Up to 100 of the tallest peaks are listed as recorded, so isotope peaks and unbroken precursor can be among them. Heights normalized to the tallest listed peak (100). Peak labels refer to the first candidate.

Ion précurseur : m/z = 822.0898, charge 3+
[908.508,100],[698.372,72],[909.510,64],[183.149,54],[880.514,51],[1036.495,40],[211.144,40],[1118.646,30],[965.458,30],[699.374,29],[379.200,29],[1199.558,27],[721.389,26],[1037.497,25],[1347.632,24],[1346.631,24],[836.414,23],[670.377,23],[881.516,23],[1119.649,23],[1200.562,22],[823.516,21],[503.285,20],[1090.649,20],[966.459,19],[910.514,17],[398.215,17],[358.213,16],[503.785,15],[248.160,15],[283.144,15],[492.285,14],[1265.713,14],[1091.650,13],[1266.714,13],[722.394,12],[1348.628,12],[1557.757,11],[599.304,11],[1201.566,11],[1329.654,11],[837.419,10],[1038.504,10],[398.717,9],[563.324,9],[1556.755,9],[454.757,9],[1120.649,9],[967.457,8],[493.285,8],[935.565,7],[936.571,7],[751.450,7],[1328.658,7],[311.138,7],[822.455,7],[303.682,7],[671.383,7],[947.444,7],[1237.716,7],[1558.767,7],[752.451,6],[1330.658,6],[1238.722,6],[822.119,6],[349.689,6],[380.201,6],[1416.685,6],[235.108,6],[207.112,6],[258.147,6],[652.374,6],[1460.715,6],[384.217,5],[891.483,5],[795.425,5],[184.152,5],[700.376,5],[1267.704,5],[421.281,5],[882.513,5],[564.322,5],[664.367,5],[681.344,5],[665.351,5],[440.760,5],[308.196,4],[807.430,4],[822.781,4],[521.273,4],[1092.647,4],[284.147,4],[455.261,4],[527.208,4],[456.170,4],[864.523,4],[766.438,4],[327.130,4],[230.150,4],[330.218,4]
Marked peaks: internal PL-CO 183.15, internal PL-CO M+1 184.15, internal YA-CO 207.11, internal PL 211.14, y2-H2O 230.15, internal YA 235.11, y2 248.16, internal FY-CO 283.14, internal FY-CO M+1 284.15, internal PLP 308.20, internal FY 311.14, b6++ 349.69, internal PIF 358.21, y3 379.20, y3 M+1 380.20, b7++ 398.22, b7++ M+1 398.72, internal PLPI 421.28, b8++ 454.76, b8++ M+1 455.26, y4 492.29, y4 M+1 493.29, b9++ 503.29, b9++ M+1 503.79, internal PIFY 521.27, y5 563.32, y5 M+1 564.32, b5 599.30, y6 664.37, a6 670.38, a6 M+1 671.38, b6-NH3 681.34, b6 698.37, b6 M+1 699.37, b6 M+2 700.38, y7 721.39, y7 M+1 722.39, b7 795.43, y8 836.41, y8 M+1 837.42, a8 880.51, a8 M+1 881.52, a8 M+2 882.51, b8-NH3 891.48, b8 908.51, b8 M+1 909.51, b8 M+2 910.51, y9-H2O 947.44, y9 965.46, y9 M+1 966.46, y9 M+2 967.46, y10 1036.50, y10 M+1 1037.50, y10 M+2 1038.50, a10 1090.65, a10 M+1 1091.65, a10 M+2 1092.65, b10 1118.65, b10 M+1 1119.65, b10 M+2 1120.65, y11 1199.56, y11 M+1 1200.56, y11 M+2 1201.57, a11 1237.72, a11 M+1 1238.72, b11 1265.71, b11 M+1 1266.71, y12 1346.63, y12 M+1 1347.63, y12 M+2 1348.63, y14 1556.76, y14 M+1 1557.76, y14 M+2 1558.77
Proposed sequence: QRAWGVPLPIFYAEDGTAIMTK, fairly confident
Modifications: none
Precursor error: -5.9 ppm
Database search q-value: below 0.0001
From protein: Isoleucine--tRNA ligase (ileS, Q8DVD3)
Location: 456-477
Species: Streptococcus mutans
Residues whose order the peaks leave open: Q1-G5, T21-K22

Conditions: Sample organism: Streptococcus mutans serotype C. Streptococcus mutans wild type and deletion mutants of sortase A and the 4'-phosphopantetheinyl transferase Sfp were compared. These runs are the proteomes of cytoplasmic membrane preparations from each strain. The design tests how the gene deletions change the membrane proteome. Bligh and Dyer protein extraction, trypsin/Lys-C digestion, nanoLC on C18 with a 260 min gradient, Q Exactive HF Orbitrap, label-free, data-dependent acquisition. Sample details: material: cytoplasmic membrane; medium: Terleckyj defined medium; genotype: wild type. Proteins were subjected to digestion with trypsin. The instrument was Q Exactive HF.